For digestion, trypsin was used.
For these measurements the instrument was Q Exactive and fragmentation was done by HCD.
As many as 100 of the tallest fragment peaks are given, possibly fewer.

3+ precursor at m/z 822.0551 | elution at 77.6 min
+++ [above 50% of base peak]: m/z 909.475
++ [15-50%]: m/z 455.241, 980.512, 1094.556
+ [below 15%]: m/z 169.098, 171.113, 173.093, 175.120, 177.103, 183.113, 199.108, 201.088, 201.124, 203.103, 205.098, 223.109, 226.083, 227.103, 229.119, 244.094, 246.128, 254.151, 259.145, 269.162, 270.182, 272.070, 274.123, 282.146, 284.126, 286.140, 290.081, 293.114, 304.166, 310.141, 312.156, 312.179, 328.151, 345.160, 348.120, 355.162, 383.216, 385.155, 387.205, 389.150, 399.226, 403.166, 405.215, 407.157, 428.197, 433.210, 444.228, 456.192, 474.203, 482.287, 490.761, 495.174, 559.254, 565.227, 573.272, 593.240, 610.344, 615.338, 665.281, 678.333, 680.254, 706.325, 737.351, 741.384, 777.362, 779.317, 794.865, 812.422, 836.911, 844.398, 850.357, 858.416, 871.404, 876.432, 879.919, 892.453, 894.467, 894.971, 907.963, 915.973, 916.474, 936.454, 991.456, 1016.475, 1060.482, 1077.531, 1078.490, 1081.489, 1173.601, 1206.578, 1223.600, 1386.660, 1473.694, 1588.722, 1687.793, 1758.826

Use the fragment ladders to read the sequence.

Converting the precursor at m/z 822.0551 (3+) to neutral mass gives 2463.143 Da.

Here is the y series, read from the C-terminus and starting from water plus a proton (19.018):
y1 175.120: +156.102 = R
y2 312.179: +137.059 = H
y3 383.216: +71.037 = A
y4 482.287: +99.071 = V
y5 610.344: +128.057 = Q
y6 741.384: +131.040 = M
y7 812.422: +71.038 = A
y8 909.475: +97.053 = P
y9 980.512: +71.037 = A
y10 1094.556: +114.044 = N
y11 1223.600: +129.044 = E
y12 1386.660: +163.060 = Y
y13 1473.694: +87.034 = S
y14 1588.722: +115.028 = D
y15 1687.793: +99.071 = V
y16 1758.826: +71.033 = A
Gap between the last y ion and the whole peptide (MH+): 705.32 = an unresolved gap

The b-ion series, read from the N-terminus, with a start of 1.007 (one proton):
b2 205.098: +204.091 = a gap, perhaps F + G
b3 304.166: +99.068 = V
b4 433.210: +129.044 = E
b5 593.240: +160.030 = C(+57.02)
b6 706.325: +113.085 = L/I
b7 777.362: +71.037 = A
b8 876.432: +99.070 = V
b9 991.456: +115.024 = D
b10 1078.490: +87.034 = S

The steps fix (204.091 Da)VEC[+57.0215]LAVDSYENAPAMQVAHR, where a mass stands for residues that they leave open. Any L could be I.

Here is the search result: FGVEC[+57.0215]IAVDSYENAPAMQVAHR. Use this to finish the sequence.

Gap 204.091 -> FG (204.090)
The whole peptide comes to 2463.131 Da, against 2463.143 measured.

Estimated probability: 0.99
Ion assignments: y8 at 909.475, y8^2+ at 455.241, y10 at 1094.556, y9 at 980.512, b2 at 205.098, y3 at 383.216, y6 at 741.384, y7 at 812.422, y5 at 610.344, y1 at 175.120, y11 at 1223.600, b3 at 304.166, y4 at 482.287, y2 at 312.179, y14 at 1588.722, internal C[+57.0215]IA at 345.160, y16^2+ at 879.919, internal VE at 229.119, b7 at 777.362, b4 at 433.210, internal GVE at 286.140, internal VE-CO at 201.124, internal EC[+57.0215] at 290.081, internal C[+57.0215]I-CO at 246.128, b8 at 876.432, internal EC[+57.0215]I-H2O at 385.155, internal AP at 169.098, y14^2+ at 794.865, y13 at 1473.694, y8-NH3 at 892.453, internal C[+57.0215]I at 274.123, y15^2+ at 844.398, b6 at 706.325, internal IAVD at 399.226, internal AV at 171.113, internal YE at 293.114, b5 at 593.240, y12 at 1386.660, internal EC[+57.0215]I at 403.166, b9 at 991.456, b10-H2O at 1060.482, internal EC[+57.0215]IA at 474.203, internal YEN at 407.157, internal EC[+57.0215]-H2O at 272.070, y17^2+ at 936.454, y9^2+ at 490.761, y11-NH3 at 1206.578, internal VEC[+57.0215] at 389.150, internal PAMQ at 428.197, a6 at 678.333, b10 at 1078.490, a4 at 405.215, y10-NH3 at 1077.531, internal DSYE at 495.174, y13^2+ at 737.351, y18^2+ at 1016.475, internal EN at 244.094, internal EN-H2O at 226.083, internal C[+57.0215]IAV at 444.228, y16-NH3^2+ at 871.404, a2 at 177.103, y16 at 1758.826, y15 at 1687.793, b8-H2O at 858.416